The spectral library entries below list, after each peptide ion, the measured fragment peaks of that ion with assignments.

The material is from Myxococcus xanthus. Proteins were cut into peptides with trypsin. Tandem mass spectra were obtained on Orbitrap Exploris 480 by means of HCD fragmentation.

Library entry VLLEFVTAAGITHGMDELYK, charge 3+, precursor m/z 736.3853
	262.119: 292
	277.118: 173 (int. EF)
	308.184: 291
	310.175: 193 (y_2)
	316.162: 101
	326.243: 207 (b_3)
	342.206: 118
	379.209: 340
	381.194: 163
	390.206: 164 (int. LEF)
	450.075: 455
	489.273: 112 (int. LEFV)
	518.233: 113
	552.300: 179 (y_4)
	586.257: 231
	592.313: 183
	597.580: 99
	599.302: 111
	632.309: 181 (y_11(2+))
	667.820: 253 (y_12(2+))
	668.313: 221
	685.329: 225
	703.345: 372 (y_13(2+))
	716.832: 110
	719.377: 109
	753.869: 709 (y_14(2+))
	778.006: 391
	787.430: 397
	796.372: 154
	803.403: 468 (y_15(2+))
	838.422: 130
	844.418: 128
	846.423: 157
	855.391: 261 (y_7)
	876.939: 574 (y_16(2+))
	877.434: 999 (y_16(2+) M+1)
	886.490: 302
	897.962: 147
	904.409: 140
	930.383: 169
	932.448: 135 (y_17-H2O(2+))
	941.453: 632 (y_17(2+))
	987.485: 160
	992.453: 292 (y_8)
	995.466: 230
	998.001: 716 (y_18(2+))
	999.531: 179
	1009.523: 130
	1044.484: 187
	1053.970: 143
	1055.042: 165
	1093.507: 498 (y_9)
	1094.493: 202
	1110.486: 271
	1110.981: 542
	1243.635: 140
	1245.606: 159 (y_11-H2O)
	1263.606: 443 (y_11)
	1334.667: 249 (y_12)
	1335.642: 157
	1405.673: 177 (y_13)
	1506.758: 194
	1507.728: 182
Probability correct: 0.99

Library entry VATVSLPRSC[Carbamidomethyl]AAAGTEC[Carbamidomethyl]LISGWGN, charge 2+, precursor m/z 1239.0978
	254.151: 97 (b_3-H2O)
	331.141: 302 (int. SGW)
	353.218: 166 (b_4-H2O)
	359.133: 137 (y_3-NH3)
	371.229: 93 (b_4)
	376.162: 230 (y_3)
	388.163: 310 (int. SGWG)
	433.181: 199 (y_4)
	436.262: 121
	454.271: 99
	520.214: 626 (y_5)
	553.334: 95 (b_6-H2O)
	633.301: 199 (y_6)
	786.395: 113 (b_16(2+))
	820.909: 222
	824.492: 95 (b_8)
	857.396: 91 (b_17-H2O(2+))
	859.423: 130
	862.066: 89
	866.421: 128 (b_17(2+))
	890.981: 342
	891.480: 456
	891.966: 141
	906.412: 115 (y_8)
	913.948: 195 (b_18-H2O(2+))
	922.955: 163 (b_18(2+))
	970.506: 102 (b_19-H2O(2+))
	979.489: 95 (b_19(2+))
	979.972: 86
	1010.475: 102 (y_19(2+))
	1023.479: 101
	1121.551: 97
	1142.602: 198 (b_11)
	1143.582: 96
	1164.052: 95 (b_23-H2O(2+))
	1172.683: 110
	1173.069: 140 (b_23(2+))
	1173.588: 96
	1213.640: 355 (b_12)
	1221.578: 137
	1230.078: 114 (precursor-H2O(2+))
	1256.654: 102
	1264.574: 99 (y_12)
	1274.560: 101
	1284.669: 389 (b_13)
	1341.717: 112 (b_14)
	1442.763: 153 (b_15)
	1571.791: 207 (b_16)
	1587.752: 95
	1731.828: 160 (b_17)
	1780.963: 105
	1781.949: 127
	1844.906: 240 (b_18)
	1889.882: 117
	1906.839: 536 (y_18)
	1930.045: 93
	1930.984: 131
	1957.977: 999 (b_19)
	1996.090: 95
	2045.026: 189 (b_20)
	2089.913: 110 (y_20-NH3)
	2102.014: 166 (b_21)
	2103.047: 111
	2107.026: 100
Probability correct: 0.99

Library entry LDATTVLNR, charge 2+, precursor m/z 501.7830
	250.163: 214
	260.199: 130
	268.168: 136
	270.181: 510
	288.204: 168
	289.164: 120 (y_2)
	300.159: 147 (b_3)
	302.151: 118
	316.119: 101
	334.199: 92
	354.259: 138
	355.202: 95
	355.273: 157
	358.217: 85
	361.184: 194
	371.212: 146
	375.200: 123
	378.721: 90 (y_7-H2O(2+))
	383.269: 104
	387.230: 96
	388.226: 236
	396.228: 108
	399.208: 139
	401.208: 144 (b_4)
	402.246: 345 (y_3)
	415.233: 126
	424.219: 728
	446.242: 95
	452.734: 139
	490.226: 384
	491.235: 126
	492.769: 139 (precursor-H2O(2+))
	538.295: 86
	560.281: 565
	576.239: 134
	589.301: 132
	590.240: 129
	590.735: 146
	602.368: 709 (y_5)
	603.304: 650
	657.761: 182
	658.262: 284
	673.402: 129
	688.361: 105
	703.411: 627 (y_6)
	713.400: 143
	724.349: 252
	725.356: 524
	727.442: 108
	750.377: 619
	774.447: 999 (y_7)
	775.466: 255
	776.457: 85
	789.407: 201
	802.445: 186
	831.450: 129
	838.444: 206
	847.433: 411
	848.426: 273
	871.469: 125 (y_8-H2O)
	888.421: 120
	889.473: 883 (y_8)
	904.453: 895
	906.477: 154
Probability correct: 0.99

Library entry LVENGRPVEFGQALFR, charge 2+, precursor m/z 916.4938
	305.161: 223 (y_2-NH3)
	311.144: 68
	322.185: 97 (y_2)
	342.202: 71 (b_3)
	418.244: 83 (y_3-NH3)
	422.175: 48
	435.271: 50 (y_3)
	440.185: 56
	489.280: 51 (y_4-NH3)
	506.313: 53 (y_4)
	592.815: 61
	641.368: 58 (a_6)
	643.354: 76
	652.340: 113 (b_6-NH3)
	663.842: 85 (b_12(2+))
	669.368: 528 (b_6)
	688.876: 101 (y_12(2+))
	691.383: 113 (y_6)
	699.363: 175 (b_13(2+))
	737.381: 93 (y_13-NH3(2+))
	739.491: 51
	745.897: 854 (y_13(2+))
	756.398: 49
	802.410: 46
	810.420: 54 (y_14(2+))
	810.920: 69 (y_14(2+) M+1)
	838.456: 447 (y_7)
	859.946: 58 (y_15(2+))
	865.495: 62 (b_8)
	887.466: 59
	894.489: 75
	894.982: 106
	895.480: 168
	896.472: 57
	898.983: 76
	899.479: 108
	899.963: 58
	907.490: 243 (precursor-H2O(2+))
	907.984: 812 (precursor-NH3(2+))
	967.508: 119 (y_8)
	968.556: 68
	994.531: 351 (b_9)
	1122.621: 65
	1141.615: 65 (b_10)
	1163.620: 999 (y_10)
	1184.635: 123
	1185.620: 82
	1198.596: 49
	1326.694: 75 (b_12)
	1327.663: 56
	1359.718: 73 (y_12-NH3)
	1360.744: 55
	1397.719: 148 (b_13)
	1473.740: 72
	1482.803: 49 (a_14)
	1510.791: 167 (b_14)
	1511.817: 122
	1512.800: 51
	1602.784: 87 (y_14-NH3)
	1629.885: 73 (a_15)
	1630.842: 63
	1657.866: 247 (b_15)
	1675.881: 85
	1676.859: 72
Probability correct: 0.99

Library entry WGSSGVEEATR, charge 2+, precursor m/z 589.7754
	258.144: 46
	259.141: 40 (y_2-NH3)
	268.108: 100
	269.090: 39
	275.171: 30
	276.165: 70 (y_2)
	286.115: 35
	296.102: 82
	312.151: 33
	313.128: 32 (b_3-H2O)
	314.112: 84
	329.184: 49
	331.139: 162 (b_3)
	347.203: 152 (y_3)
	355.141: 33
	361.181: 38
	365.123: 30
	373.151: 34
	383.136: 37
	400.165: 31 (b_4-H2O)
	401.145: 68
	412.224: 28
	440.154: 32
	458.168: 166
	459.226: 98
	459.717: 33
	476.248: 273 (y_4)
	483.275: 30
	504.219: 34
	505.282: 33
	505.778: 31
	509.273: 43
	529.242: 44
	537.747: 83
	557.233: 43
	563.254: 77
	572.253: 254
	572.763: 121
	580.781: 83
	581.267: 296 (precursor-NH3(2+))
	581.776: 149
	587.276: 41 (y_5-H2O)
	605.289: 569 (y_5)
	704.357: 256 (y_6)
	721.352: 435
	743.370: 46 (y_7-H2O)
	761.378: 599 (y_7)
	818.401: 28
	830.410: 36
	831.390: 44 (y_8-NH3)
	847.433: 33
	848.412: 577 (y_8)
	877.409: 29
	901.424: 51
	917.445: 51
	935.443: 689 (y_9)
	947.444: 47
	964.482: 36
	974.463: 103 (y_10-H2O)
	975.424: 35
	992.464: 999 (y_10)
	1002.442: 29
	1047.479: 91
	1048.464: 34
Probability correct: 0.99